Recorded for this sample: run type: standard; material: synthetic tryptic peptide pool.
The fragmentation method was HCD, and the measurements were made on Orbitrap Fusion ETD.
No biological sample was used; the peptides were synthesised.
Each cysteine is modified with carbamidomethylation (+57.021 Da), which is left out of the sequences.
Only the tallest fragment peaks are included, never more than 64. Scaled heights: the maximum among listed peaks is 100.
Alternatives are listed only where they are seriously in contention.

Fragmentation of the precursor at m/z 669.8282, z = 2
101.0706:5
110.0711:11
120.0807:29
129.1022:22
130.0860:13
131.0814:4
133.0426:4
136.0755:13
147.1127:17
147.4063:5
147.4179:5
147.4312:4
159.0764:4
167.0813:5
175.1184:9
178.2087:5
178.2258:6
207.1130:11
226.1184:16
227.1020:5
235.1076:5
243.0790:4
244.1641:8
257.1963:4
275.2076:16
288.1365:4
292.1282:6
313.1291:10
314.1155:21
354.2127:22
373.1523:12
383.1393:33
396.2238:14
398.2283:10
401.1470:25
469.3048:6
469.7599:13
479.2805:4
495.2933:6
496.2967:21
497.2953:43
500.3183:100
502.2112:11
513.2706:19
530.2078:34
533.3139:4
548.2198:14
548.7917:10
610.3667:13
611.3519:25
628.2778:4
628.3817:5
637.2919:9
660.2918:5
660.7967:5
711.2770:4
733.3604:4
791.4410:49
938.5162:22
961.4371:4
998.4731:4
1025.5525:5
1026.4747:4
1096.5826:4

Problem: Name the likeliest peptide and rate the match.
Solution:
  (-17.03)-QMASFYQPQKK, probability 0.99

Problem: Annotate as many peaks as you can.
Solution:
| m/z | ion |
|---|---|
| 500.3183 | y4 |
| 791.4410 | y6 |
| 530.2078 | b5-H2O |
| 383.1393 | b4-H2O |
| 120.0807 | immonium F |
| 611.3519 | y5-NH3 |
| 401.1470 | b4 |
| 354.2127 | int(PQK) |
| 938.5162 | y7 |
| 129.1022 | y1-H2O |
| 314.1155 | b3 |
| 513.2706 | y8 2+ |
| 147.1127 | y1 |
| 226.1184 | int(QP) |
| 275.2076 | y2 |
| 548.2198 | b5 |
| 396.2238 | y6 2+ |
| 136.0755 | immonium Y |
| 130.0860 | y1-NH3 |
| 469.7599 | y7 2+ |
| 373.1523 | a4 |
| 207.1130 | int(SF-CO) |
| 548.7917 | y9 2+ |
| 292.1282 | int(YQ) |
| 628.3817 | y5 |
| 1025.5525 | y8 |
| 235.1076 | int(SF) |
| 101.0706 | immonium Q |
| 131.0814 | int(AS-CO) |
| 711.2770 | b6 |
| 159.0764 | int(AS) |
| 243.0790 | b2 |
| 1096.5826 | y9 |
| 257.1963 | y2-H2O |